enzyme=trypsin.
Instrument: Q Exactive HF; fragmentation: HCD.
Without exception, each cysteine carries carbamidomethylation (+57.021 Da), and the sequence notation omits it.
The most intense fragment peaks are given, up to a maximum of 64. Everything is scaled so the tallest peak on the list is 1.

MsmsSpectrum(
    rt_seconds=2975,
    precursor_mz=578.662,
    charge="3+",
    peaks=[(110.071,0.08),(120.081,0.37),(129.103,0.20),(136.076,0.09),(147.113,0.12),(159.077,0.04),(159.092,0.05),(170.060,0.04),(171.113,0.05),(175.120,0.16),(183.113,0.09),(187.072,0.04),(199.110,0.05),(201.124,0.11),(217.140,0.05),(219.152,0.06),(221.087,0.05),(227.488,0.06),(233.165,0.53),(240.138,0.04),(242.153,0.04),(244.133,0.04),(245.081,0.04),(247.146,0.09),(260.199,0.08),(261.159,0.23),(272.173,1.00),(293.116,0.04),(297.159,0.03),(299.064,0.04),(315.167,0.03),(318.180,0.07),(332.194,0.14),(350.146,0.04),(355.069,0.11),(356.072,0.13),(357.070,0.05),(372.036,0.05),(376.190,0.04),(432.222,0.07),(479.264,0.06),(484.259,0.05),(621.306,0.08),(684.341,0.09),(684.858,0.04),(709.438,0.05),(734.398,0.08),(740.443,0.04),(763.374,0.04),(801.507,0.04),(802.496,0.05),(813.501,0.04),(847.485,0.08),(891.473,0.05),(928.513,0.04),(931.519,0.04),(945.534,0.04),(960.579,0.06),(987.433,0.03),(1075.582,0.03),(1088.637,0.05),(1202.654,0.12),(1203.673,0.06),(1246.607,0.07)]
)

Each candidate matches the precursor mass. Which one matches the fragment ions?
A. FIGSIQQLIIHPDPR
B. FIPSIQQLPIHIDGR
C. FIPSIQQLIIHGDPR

Option A, FIGSIQQLIIHPDPR. Looking at matched b and y ions, we get 10 for A, 2 for B and 3 for C.

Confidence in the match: 0.99
Matched peaks: 272.173 y2, 233.165 a2, 120.081 Imm-F, 261.159 b2, 175.120 y1, 201.124 int. SI, 183.113 int. SI-18, 734.398 y6, 621.306 y5, 110.071 Imm-H, 847.485 y7, 318.180 b3, 960.579 y8, 484.259 y4, 1088.637 y9, 171.113 int. IG, 242.153 int. IQ, 350.146 int. HPD